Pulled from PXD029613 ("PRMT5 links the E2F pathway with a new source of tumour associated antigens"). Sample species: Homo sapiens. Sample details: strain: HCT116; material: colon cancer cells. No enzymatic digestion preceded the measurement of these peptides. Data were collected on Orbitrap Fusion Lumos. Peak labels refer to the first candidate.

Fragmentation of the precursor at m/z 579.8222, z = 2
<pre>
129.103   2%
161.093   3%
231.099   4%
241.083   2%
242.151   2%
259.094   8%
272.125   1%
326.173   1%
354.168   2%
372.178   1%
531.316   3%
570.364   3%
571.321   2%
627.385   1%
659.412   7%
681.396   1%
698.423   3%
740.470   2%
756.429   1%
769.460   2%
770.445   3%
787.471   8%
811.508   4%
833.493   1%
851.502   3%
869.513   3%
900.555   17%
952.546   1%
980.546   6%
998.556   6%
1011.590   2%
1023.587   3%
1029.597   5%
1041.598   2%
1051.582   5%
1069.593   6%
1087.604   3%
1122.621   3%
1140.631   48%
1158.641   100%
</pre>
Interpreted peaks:
1158.641	precursor+
900.555	y8+
259.094	b2+
787.471	y7+
659.412	y6+
998.556	b8+
1069.593	b9+
980.546	b8-H2O+
1029.597	y9+
1051.582	b9-H2O+
231.099	a2+
869.513	b7+
531.316	y5+
851.502	b7-H2O+
770.445	y7-NH3+
161.093	y2+
1041.598	a9+
241.083	b2-H2O+
769.460	y7-H2O+
1011.590	y9-H2O+
354.168	b3-H2O+
372.178	b3+
756.429	b6+
272.125	y3-H2O+
Leading candidate: EEIQKKLEAA (confidence 99%)
Mods: none; Theoretical neutral mass: 1157.6292 Da; Explained intensity: 72%; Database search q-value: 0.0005; Neutral mass: 1157.630 Da; Order not fixed by the main ion series: none